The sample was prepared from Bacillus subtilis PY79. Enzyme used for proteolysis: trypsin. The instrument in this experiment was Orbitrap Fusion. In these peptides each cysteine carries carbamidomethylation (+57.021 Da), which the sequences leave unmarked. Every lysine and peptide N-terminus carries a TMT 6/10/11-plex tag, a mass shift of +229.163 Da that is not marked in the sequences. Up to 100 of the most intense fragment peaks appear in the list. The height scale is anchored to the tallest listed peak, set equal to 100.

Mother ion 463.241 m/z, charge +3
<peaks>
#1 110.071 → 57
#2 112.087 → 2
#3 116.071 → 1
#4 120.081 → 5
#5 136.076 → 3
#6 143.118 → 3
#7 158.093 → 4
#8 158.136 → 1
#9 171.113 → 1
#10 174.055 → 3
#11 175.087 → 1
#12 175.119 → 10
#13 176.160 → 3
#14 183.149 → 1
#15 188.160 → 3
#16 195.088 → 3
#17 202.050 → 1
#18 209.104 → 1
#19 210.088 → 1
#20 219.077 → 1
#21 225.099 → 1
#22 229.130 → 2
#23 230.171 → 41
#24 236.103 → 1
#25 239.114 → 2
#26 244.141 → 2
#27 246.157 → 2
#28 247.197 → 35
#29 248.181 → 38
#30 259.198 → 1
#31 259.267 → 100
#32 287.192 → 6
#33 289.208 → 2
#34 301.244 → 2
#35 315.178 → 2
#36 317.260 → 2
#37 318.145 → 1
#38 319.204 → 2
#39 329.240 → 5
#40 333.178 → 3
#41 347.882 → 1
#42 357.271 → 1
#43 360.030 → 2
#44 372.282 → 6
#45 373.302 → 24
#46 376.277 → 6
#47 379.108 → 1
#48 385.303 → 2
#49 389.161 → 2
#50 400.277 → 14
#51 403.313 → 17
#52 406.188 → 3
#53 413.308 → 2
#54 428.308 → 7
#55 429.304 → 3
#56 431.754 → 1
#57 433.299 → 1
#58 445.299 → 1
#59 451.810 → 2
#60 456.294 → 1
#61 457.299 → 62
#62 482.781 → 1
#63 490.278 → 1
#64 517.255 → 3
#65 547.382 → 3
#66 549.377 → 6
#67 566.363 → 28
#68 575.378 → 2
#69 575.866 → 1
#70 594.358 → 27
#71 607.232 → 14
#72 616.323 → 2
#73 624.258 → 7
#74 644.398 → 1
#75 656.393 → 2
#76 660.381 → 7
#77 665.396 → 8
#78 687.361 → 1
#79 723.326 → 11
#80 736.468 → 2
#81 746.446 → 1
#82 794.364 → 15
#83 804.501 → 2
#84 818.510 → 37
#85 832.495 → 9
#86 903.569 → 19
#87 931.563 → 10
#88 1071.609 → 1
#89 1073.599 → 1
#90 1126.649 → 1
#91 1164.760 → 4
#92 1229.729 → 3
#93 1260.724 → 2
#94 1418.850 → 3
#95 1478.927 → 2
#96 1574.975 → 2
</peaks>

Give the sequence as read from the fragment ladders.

Neutral mass 1386.701 Da (precursor m/z 463.241, 3+).

y series | from C-terminus | start H2O + H+ (19.018):
y1 175.119: +156.101 = R
y2 246.157: +71.038 = A
y3 406.188: +160.031 = C(+57.02)
y? 624.258: +218.070 = a gap that fits A + M(+15.99), or M + S (order open)
y? 723.326: +99.068 = V
y? 794.364: +71.038 = A
Spacing between the final y ion and MH+: 593.34 = residues left unassigned

b series, N-terminal residue first, counted from a proton (1.007):
b1 287.192: +286.185 = G with the terminal +229.16
b2 400.277: +113.085 = L/I
b3 457.299: +57.022 = G
b4 594.358: +137.059 = H
b5 665.396: +71.038 = A

The steps fix GLGHAV<gap 218.070>CAR, where a mass stands for residues that they leave open. Leu and Ile weigh the same, so both are written L.

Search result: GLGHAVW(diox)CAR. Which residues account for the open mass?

218.070 Da is W(diox), whose residues add up to 218.069.
Whole peptide: calculated 1386.703 Da, measured 1386.701.

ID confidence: fairly high
Peak identities: 110.071 immonium H | 112.087 immonium R-17 | 158.093 y1-17 | 175.119 y1 | 229.130 y2-17 | 230.171 cleaved tag | 246.157 y2 | 259.198 a1 | 287.192 b1 | 372.282 a2 | 389.161 y3-17 | 400.277 b2 | 406.188 y3 | 429.304 a3 | 457.299 b3 | 566.363 a4 | 594.358 b4 | 607.232 y4-17 | 624.258 y4 | 665.396 b5 | 723.326 y5 | 794.364 y6